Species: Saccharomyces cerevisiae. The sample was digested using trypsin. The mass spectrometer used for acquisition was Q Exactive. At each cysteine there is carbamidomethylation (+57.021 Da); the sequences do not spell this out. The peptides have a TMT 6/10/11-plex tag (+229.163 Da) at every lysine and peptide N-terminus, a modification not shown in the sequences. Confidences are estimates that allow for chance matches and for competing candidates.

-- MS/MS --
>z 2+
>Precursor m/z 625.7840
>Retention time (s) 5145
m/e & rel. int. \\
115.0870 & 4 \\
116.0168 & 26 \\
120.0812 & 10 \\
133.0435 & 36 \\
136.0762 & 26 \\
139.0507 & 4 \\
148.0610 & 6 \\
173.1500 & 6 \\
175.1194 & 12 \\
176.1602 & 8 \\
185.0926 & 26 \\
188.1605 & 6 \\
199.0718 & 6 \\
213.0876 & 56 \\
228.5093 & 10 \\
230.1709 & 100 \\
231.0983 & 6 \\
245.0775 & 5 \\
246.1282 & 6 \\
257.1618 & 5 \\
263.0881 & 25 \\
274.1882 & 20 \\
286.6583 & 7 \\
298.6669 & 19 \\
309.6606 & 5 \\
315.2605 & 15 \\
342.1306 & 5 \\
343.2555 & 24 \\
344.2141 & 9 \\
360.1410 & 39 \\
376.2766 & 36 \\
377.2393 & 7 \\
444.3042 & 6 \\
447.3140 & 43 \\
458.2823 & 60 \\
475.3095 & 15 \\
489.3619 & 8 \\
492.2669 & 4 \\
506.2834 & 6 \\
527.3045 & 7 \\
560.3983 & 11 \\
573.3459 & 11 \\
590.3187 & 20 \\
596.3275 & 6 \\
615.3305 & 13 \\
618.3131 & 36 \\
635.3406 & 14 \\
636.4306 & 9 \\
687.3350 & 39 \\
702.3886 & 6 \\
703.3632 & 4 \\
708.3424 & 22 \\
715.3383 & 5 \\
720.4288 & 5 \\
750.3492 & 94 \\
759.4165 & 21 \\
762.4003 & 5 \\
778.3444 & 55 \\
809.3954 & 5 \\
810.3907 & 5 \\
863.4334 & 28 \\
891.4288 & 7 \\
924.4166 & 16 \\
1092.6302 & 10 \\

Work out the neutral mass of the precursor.
The value is 1249.553 Da, the product of (m/z − 1.00728) and 2.

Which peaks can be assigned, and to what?
* 148.0610 = y1
* 263.0881 = y2
* 360.1410 = y3
* 343.2555 = b1
* 458.2823 = b2
* 618.3131 = b3
* 778.3444 = b4
* 891.4288 = b5
* 245.0775 = y2-H2O
* 342.1306 = y3-H2O
* 315.2605 = a1
* 590.3187 = a3
* 750.3492 = a4
* 863.4334 = a5
* 133.0435 = immonium C(cam)
* 230.1709 = intact tag

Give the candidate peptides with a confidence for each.
IDCCLPDE
Probability correct: 99%

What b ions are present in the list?
b1, b2, b3, b4 and b5.

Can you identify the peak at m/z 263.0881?
m/z: 263.0881 | Ion: y2 | Description: the last 2 residues (DE), charge 1+

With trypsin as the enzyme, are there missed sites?
Zero.